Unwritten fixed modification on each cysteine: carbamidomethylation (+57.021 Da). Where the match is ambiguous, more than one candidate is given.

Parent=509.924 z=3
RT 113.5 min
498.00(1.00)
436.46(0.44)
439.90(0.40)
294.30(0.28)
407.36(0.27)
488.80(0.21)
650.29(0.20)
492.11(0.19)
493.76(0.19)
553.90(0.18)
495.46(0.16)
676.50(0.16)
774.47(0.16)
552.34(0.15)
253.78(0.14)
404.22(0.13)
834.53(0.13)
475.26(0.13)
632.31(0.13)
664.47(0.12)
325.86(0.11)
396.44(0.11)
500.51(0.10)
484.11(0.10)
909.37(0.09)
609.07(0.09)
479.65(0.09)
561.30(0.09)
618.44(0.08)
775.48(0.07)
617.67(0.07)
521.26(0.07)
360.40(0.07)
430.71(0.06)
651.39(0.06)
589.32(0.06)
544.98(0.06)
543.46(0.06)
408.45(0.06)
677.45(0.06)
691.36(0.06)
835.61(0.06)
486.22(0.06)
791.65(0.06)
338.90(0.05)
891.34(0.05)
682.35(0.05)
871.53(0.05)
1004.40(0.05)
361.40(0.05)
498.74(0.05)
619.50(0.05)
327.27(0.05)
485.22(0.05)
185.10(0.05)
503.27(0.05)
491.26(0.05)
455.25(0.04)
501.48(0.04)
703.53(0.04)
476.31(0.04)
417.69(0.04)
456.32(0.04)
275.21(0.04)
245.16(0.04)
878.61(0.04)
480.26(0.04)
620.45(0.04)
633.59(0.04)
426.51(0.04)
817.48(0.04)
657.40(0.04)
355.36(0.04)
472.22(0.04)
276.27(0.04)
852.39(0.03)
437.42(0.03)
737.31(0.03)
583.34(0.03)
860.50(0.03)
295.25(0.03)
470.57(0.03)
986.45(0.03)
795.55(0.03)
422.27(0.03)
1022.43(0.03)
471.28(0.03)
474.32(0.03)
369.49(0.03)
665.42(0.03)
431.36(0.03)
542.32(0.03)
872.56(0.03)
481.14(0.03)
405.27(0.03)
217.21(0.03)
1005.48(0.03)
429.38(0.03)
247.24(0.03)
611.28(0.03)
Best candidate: EYEVESDGIVLFK
Conf.: very high, 99%
Other contenders: none found
Chemical formula: C70H106N14O24
Explained intensity: 39%
Precursor neutral mass: 1526.750 Da
Residues the ladder does not order: E1-E3, F12-K13
What each peak is:
y4(2+) 253.78
y2 294.30
b5(2+) 325.86
y7(2+) 396.44
b3-H2O 404.22
b3-H2O iso1 405.27
y3 407.36
y3 iso1 408.45
b3 422.27
y8(2+) 439.90
y9-H2O(2+) 495.46
b4 521.26
b10-H2O(2+) 552.34
y10(2+) 553.90
b10(2+) 561.30
b11-H2O(2+) 609.07
b5-H2O 632.31
b5 650.29
b5 iso1 651.39
y6 676.50
y6 iso1 677.45
b6 737.31
y7-NH3 774.47
y7-NH3 iso1 775.48
b7 852.39
y8 878.61
b8 909.37
b9 1022.43

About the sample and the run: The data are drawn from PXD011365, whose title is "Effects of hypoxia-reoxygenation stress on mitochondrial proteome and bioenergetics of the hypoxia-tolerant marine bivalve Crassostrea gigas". The analysed material came from Magallana gigas. Conditions of this sample: material: gill mitochondria; extract: phosphoprotein-enriched mitochondrial proteins. Proteolytic enzyme: trypsin. MS/MS fragmentation: CID. Fragment masses are of low resolution, good to about 0.5 m/z.